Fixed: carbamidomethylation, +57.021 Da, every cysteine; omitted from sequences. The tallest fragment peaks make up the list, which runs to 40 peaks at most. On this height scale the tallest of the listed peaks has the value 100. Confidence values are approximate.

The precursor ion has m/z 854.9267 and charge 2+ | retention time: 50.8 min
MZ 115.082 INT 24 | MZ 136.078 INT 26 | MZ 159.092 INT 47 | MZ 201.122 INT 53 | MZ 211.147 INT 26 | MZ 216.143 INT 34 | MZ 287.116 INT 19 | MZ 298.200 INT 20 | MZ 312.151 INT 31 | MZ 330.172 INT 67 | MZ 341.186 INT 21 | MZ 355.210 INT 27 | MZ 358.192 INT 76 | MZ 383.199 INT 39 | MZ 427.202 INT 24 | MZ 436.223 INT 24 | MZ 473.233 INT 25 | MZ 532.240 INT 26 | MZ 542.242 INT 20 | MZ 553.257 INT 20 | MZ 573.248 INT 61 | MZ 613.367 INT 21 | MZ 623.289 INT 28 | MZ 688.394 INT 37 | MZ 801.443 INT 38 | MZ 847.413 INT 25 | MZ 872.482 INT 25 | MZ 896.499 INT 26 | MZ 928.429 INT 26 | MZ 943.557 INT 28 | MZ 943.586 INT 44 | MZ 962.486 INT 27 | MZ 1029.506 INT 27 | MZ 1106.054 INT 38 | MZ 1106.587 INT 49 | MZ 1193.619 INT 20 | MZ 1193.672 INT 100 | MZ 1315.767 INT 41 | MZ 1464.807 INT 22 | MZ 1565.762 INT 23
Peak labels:
mz,ion
688.394,y6+
801.443,y7+
872.482,y8+
943.557,y9+
1106.587,y10+
1193.619,y11+
330.172,b3+
312.151,b3-H2O+
201.122,a2+
136.078,imm. Y
159.092,imm. W
Peptide candidates:
1. DLTWSYAALLTANNR 99%
Mods: none
Chemical formula: C76H117N21O24
Explained intensity: 31%
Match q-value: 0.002
Measured neutral mass: 1707.839 Da
Order taken from the database: D1-T3, L10-R15

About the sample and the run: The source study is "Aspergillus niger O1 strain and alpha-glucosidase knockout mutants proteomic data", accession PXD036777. Taxonomy: Aspergillus niger CBS 513.88. Shake-flask fermentation supernatants (2, 4, 6 days) centrifuged, 0.22 µm filtered; proteins separated by SDS-PAGE and in-gel trypsin digested; Eksigent nanoLC with TripleTOF 5600, information-dependent acquisition, label-free. Recorded for this sample: strain: O1; material: culture supernatant (secretome); medium: fermentation medium (glucose, soybean flour, corn steep liquor); extract: in-gel tryptic digest. The peptides come from proteins digested with trypsin. For these measurements the instrument was TripleTOF 5600.